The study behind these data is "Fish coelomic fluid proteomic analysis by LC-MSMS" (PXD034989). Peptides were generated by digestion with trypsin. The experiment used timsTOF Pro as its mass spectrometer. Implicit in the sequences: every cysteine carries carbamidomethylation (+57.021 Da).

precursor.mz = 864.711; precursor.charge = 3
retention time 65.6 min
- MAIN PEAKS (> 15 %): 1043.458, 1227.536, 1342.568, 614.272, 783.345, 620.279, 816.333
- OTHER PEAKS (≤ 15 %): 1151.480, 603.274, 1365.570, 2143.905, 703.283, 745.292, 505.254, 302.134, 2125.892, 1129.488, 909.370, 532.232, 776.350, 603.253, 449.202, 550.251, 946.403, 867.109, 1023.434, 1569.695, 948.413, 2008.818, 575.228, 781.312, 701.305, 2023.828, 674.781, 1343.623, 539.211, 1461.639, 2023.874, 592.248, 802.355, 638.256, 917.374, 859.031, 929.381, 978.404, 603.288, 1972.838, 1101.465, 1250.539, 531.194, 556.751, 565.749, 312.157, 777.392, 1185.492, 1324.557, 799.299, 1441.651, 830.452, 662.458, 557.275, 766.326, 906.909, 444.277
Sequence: SDVFTACQNQVDPSPYYDACVR
ID confidence: 99%
Mods: only the fixed ones; Elemental formula: C110H162N30O39S2; Calculated monoisotopic mass: 2591.1057 Da; Share of listed intensity explained: 76%; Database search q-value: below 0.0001; Order not fixed by the main ion series: S1-V3, A6-C7, A19-R22
Peaks accounted for:
302.134: b(3)
312.157: internal-VDP
449.202: b(4)
505.254: y(4)
531.194: internal-CQNQ
532.232: b(5)-18
539.211: internal-PYYD
550.251: b(5)
556.751: y(9)-18(2+)
565.749: y(9)(2+)
603.253: y(5)-17
603.274: b(6)-18
614.272: y(10)(2+)
620.279: y(5)
766.326: y(6)-17
776.350: y(13)-18(2+)
781.312: b(7)
783.345: y(6)
859.031: parent-17(3+)
909.370: b(8)
929.381: y(7)-17
946.403: y(7)
1043.458: y(8)
1151.480: b(10)
1227.536: y(10)
1250.539: b(11)
1324.557: y(11)-18
1342.568: y(11)
1365.570: b(12)
1441.651: y(12)
1569.695: y(13)
1972.838: b(17)
2125.892: y(18)-18
2143.905: y(18)